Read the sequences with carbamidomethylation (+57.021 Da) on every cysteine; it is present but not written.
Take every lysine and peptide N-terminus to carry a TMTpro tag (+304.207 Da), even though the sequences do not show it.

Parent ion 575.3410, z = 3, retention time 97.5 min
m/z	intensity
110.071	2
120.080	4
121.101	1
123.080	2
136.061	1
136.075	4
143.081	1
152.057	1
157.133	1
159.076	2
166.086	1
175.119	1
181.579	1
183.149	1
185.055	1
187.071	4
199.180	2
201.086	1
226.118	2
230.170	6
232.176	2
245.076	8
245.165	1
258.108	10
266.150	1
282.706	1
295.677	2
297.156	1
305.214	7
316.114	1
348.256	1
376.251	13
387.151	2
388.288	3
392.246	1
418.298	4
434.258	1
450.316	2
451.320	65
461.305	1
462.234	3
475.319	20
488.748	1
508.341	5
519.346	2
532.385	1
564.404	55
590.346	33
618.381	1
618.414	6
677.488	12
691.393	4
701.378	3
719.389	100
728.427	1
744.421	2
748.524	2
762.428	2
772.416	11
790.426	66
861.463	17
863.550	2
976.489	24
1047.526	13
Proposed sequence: AVDEAADALLK - 99%
Mods: only the fixed ones | Calculated monoisotopic mass: 1723.0013 Da | Precursor mass error: -0.1 ppm | Matched intensity: 87% | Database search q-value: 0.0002 | Taxon: Mus musculus | Residues whose order the peaks leave open: none
Peak labels:
110.071	2	?
120.080	4	?
121.101	1	?
123.080	2	?
136.061	1	?
136.075	4	?
143.081	1	AA internal
152.057	1	?
157.133	1	?
159.076	2	AD-CO internal
166.086	1	?
175.119	1	?
181.579	1	?
183.149	1	?
185.055	1	?
187.071	4	AD internal
199.180	2	?
201.086	1	EA internal
226.118	2	?
230.170	6	?
232.176	2	?
245.076	8	DE internal
245.165	1	?
258.108	10	AAD internal
266.150	1	?
282.706	1	y2++
295.677	2	?
297.156	1	?
305.214	7	tag ion
316.114	1	DEA internal
348.256	1	a1
376.251	13	b1
387.151	2	DEAA internal
388.288	3	?
392.246	1	?
418.298	4	?
434.258	1	?
450.316	2	?
451.320	65	y1
461.305	1	?
462.234	3	?
475.319	20	b2
488.748	1	?
508.341	5	?
519.346	2	?
532.385	1	?
564.404	55	y2
590.346	33	b3
618.381	1	?
618.414	6	?
677.488	12	y3
691.393	4	a4
701.378	3	b4-H2O
719.389	100	b4
728.427	1	?
744.421	2	?
748.524	2	y4
762.428	2	a5
772.416	11	b5-H2O
790.426	66	b5
861.463	17	b6
863.550	2	y5
976.489	24	b7
1047.526	13	b8

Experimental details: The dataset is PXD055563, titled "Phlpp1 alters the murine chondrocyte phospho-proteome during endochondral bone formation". The sample comes from Mus musculus. Sample conditions: material: chondrocytes; extract: phosphopeptide enriched (Fe-NTA); fraction: 10. The peptides come from proteins digested with trypsin. The spectra were recorded on Orbitrap Fusion Lumos.